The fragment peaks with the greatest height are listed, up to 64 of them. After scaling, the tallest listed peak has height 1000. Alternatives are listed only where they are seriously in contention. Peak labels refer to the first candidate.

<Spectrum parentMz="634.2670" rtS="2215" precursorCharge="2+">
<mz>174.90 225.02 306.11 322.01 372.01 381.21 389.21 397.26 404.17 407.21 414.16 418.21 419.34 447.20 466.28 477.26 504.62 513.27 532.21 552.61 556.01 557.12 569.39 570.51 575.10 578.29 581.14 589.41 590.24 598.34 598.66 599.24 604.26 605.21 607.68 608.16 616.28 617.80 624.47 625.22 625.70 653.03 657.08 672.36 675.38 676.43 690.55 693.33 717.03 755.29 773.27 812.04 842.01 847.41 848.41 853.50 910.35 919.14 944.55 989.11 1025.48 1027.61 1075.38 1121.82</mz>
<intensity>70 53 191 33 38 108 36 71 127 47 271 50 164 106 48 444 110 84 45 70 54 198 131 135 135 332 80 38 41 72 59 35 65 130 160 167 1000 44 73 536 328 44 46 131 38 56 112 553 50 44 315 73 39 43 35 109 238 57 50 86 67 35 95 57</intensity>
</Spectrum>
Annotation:
306.11,y2+ +MR
477.26,y4+ +GN
578.29,y5+ +T
693.33,y6+ +D
853.50,y7+ +C(+57.02)
910.35,y8+ +G
1025.48,y9+ +D
513.27,y9++
575.10,b5+
675.38,y6-H2O+
397.26,b4-H2O+
672.36,b6-H2O+
773.27,b7-H2O+
1075.38,b10-H2O+
625.22,parent-H2O++
Peptide call: ELDGC(+57.02)DTGNMR, probability 0.99
Mods: carbamidomethylation on C5 | Elemental formula: C47H78N16O21S2 | Share of listed intensity explained: 40% | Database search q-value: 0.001 | From protein: 4-hydroxybutyryl-CoA dehydratase (dnm_056620, A0A975GQ26) | Protein positions: 240-250 | Protein's organism: Desulfonema magnum | Neutral mass: 1266.519 Da | Residues the ladder does not order: E1-L2, G8-N9, M10-R11

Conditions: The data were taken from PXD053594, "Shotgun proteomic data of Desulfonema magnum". Sampled organism(s): Desulfonema magnum str. Montpellier. Sample details: material: cells; medium: 3-phenylpropanoate; extract: whole-cell lysate, in-solution tryptic digest (shotgun). The enzyme used for digestion was trypsin. The peptides were measured on Bruker Daltonics amaZon series. Fragment masses are of low resolution, good to about 0.5 m/z.